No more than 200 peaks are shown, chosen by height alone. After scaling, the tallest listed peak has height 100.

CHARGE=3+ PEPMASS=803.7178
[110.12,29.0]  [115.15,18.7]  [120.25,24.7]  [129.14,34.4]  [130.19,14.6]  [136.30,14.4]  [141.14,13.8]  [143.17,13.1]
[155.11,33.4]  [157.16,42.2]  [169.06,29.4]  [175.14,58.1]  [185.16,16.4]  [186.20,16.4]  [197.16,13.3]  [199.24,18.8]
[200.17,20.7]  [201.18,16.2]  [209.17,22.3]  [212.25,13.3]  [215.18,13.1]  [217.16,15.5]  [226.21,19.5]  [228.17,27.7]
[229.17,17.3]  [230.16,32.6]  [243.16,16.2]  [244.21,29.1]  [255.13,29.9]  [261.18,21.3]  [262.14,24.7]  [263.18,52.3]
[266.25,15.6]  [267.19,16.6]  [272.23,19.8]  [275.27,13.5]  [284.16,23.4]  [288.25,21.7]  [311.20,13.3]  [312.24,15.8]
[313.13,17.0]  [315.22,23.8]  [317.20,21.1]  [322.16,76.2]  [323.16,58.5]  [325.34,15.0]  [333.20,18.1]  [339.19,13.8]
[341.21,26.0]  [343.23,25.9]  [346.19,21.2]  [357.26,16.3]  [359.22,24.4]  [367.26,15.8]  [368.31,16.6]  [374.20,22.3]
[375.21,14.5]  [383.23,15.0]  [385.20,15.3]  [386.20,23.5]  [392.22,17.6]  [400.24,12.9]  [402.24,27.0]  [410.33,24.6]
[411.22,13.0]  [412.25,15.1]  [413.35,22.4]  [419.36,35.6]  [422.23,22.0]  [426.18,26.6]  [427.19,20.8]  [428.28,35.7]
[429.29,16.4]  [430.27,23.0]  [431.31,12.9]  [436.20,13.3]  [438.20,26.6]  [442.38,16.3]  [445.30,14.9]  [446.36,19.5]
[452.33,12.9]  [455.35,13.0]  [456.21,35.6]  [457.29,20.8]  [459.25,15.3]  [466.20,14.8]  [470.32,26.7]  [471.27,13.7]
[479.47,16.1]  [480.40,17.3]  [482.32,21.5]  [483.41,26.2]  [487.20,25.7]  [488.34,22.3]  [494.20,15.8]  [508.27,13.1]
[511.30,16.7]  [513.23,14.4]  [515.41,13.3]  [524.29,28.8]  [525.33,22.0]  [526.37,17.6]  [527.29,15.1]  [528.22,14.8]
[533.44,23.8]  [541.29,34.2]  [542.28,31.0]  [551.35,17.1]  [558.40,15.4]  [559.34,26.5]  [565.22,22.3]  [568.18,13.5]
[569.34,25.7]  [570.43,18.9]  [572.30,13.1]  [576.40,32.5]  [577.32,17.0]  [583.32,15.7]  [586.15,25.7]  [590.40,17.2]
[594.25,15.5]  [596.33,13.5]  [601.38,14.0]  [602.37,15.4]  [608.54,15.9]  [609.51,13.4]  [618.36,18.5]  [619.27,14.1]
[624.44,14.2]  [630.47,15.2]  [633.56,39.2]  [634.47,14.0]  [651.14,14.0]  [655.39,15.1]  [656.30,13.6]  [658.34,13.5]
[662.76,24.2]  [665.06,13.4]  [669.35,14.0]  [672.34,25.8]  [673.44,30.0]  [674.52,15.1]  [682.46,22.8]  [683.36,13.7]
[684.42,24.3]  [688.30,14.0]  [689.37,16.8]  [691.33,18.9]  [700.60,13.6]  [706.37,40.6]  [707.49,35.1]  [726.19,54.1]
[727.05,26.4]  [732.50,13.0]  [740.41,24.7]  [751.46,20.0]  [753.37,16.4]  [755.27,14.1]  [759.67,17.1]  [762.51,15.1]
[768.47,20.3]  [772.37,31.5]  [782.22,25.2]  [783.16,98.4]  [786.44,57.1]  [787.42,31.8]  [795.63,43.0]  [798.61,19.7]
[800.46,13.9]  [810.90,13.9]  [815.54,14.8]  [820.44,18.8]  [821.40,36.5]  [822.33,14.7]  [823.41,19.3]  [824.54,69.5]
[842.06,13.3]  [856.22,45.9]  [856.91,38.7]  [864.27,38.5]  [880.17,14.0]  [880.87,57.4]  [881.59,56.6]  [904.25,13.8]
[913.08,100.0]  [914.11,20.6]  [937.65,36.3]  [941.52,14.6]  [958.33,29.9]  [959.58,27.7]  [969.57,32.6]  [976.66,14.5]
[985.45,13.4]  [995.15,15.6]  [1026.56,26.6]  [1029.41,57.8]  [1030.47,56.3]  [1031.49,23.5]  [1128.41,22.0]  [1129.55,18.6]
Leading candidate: VGSDNLLM[+15.9949]INAHVAHDC[+57.0215]TVGNR
How sure: 99%
PTMs: oxidation on M8 and carbamidomethylation on C17
Chemical formula: C98H161N33O34S2
Monoisotopic mass: 2408.1325 Da
Precursor error: -0.4 ppm
Matched intensity: 12%
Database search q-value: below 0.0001
Precursor neutral mass: 2408.132 Da
Fragment annotation: 110.12 imm H | 129.14 a2+ | 157.16 b2+ | 175.14 y1+ | 244.21 b3+ | 346.19 y3+ | 359.22 b4+ | 445.30 y4+ | 456.21 b5-NH3+ | 633.56 y11++ | 706.37 y6+ | 726.19 y13++ or b14++ | 821.40 y7+ | 822.33 y7+ 13C | 856.22 y15++ | 1029.41 y9+

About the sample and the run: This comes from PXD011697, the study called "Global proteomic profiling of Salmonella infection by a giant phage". Species of origin: Salmonella phage SPN3US. The sample: material: cells; medium: M9CA medium with glucose. For digestion, trypsin was used. Analysis was carried out on Orbitrap Fusion Lumos. Fragment m/z values are accurate only to about 0.5.